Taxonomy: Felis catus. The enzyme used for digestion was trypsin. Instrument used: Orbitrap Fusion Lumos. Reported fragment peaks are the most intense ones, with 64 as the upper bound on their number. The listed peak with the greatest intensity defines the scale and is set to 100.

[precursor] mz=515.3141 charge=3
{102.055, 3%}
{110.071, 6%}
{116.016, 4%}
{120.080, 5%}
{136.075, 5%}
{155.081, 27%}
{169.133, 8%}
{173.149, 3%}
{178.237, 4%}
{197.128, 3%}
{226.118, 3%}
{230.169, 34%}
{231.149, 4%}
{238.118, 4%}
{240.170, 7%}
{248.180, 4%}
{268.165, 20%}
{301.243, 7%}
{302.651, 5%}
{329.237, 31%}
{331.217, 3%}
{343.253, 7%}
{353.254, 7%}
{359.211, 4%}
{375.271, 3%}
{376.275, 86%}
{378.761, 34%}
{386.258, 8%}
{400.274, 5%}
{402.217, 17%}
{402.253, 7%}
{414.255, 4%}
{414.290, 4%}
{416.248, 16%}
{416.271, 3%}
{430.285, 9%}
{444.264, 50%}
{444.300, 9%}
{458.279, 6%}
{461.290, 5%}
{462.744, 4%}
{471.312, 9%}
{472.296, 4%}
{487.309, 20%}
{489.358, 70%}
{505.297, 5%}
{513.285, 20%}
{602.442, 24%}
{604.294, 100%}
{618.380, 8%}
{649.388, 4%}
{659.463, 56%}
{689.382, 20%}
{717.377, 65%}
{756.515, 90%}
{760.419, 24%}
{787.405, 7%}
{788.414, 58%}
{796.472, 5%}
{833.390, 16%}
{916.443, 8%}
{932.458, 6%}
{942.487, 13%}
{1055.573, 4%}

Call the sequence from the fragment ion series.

The uncharged mass of the precursor at m/z 515.3141 (3+) is 1542.920 Da.

The y ions, taken from the C-terminus, build up from water plus a proton (19.018):
y1 376.275: +357.257 = K(+229.16)
y2 489.358: +113.083 = L/I
y3 602.442: +113.084 = L/I
y4 659.463: +57.021 = G
y5 756.515: +97.052 = P
Difference between MH+ and the last y ion: 787.41 = a stretch that the mass alone does not identify

Stepping through the b ions from the N-terminus, beginning from a proton (1.007):
b1 329.237: +328.230 = V with the terminal +229.16
b2 444.264: +115.027 = maybe D
b3 604.294: +160.030 = C(+57.02)
b4 717.377: +113.083 = L/I
b5 788.414: +71.037 = A
b7 942.487: +154.073 = a gap that may be G + P (this step gives no order)
b8 1055.573: +113.086 = L/I
From: last b ion; to: whole peptide (MH+ - H2O); difference: 470.34 = a gap that may be K(+229.16) + L/I (this step gives no order)

That gives [TMT6plex]-V[115.027 Da]C[Carbamidomethyl]LAPGLLK[TMT6plex]; these steps do not settle the rest. Read L as L or I.

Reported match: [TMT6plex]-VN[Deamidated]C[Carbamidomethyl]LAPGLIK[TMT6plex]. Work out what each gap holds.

115.027: N[Deamidated], 115.027 by calculation
Its calculated mass is 1542.921 Da, and the precursor gives 1542.920.

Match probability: 99%
Peak assignments: 376.275 [y1]; 489.358 [y2]; 602.442 [y3]; 659.463 [y4]; 756.515 [y5]; 378.761 [y5++]; 329.237 [b1]; 444.264 [b2]; 604.294 [b3]; 717.377 [b4]; 788.414 [b5]; 942.487 [b7]; 1055.573 [b8]; 301.243 [a1]; 416.271 [a2]; 689.382 [a4]; 760.419 [a5]; 155.081 [int(PG)]; 226.118 [int(APG)]; 268.165 [int(PGL)]; 230.169 [tag ion]